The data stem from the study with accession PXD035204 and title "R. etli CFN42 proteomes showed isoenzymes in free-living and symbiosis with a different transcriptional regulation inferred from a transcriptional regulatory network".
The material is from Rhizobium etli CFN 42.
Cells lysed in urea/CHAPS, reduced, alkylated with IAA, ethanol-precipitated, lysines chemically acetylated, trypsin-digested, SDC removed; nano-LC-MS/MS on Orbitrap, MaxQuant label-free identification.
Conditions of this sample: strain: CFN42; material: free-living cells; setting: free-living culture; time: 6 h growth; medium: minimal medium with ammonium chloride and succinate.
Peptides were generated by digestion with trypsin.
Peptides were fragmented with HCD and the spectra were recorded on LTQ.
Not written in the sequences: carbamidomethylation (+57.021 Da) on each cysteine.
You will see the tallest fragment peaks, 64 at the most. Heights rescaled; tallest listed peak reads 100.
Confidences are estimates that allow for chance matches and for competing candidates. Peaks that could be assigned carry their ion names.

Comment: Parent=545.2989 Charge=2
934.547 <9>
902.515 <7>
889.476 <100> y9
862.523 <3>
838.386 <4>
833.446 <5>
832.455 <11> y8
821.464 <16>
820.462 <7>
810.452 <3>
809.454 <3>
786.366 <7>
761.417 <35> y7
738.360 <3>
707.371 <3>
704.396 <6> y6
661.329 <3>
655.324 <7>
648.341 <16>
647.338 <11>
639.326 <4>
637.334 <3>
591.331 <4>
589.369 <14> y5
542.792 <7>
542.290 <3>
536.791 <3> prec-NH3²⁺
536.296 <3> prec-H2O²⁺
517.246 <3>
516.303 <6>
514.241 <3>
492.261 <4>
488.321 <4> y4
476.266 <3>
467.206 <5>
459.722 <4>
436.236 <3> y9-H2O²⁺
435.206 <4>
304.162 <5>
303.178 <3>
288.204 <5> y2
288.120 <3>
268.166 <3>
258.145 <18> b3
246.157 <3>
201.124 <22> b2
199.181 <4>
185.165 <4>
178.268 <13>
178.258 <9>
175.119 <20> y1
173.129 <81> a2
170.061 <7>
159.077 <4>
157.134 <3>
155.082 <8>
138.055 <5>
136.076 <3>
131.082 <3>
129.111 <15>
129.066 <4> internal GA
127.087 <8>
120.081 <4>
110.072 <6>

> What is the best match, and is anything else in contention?
SLGAGDTTVLR, probability 99%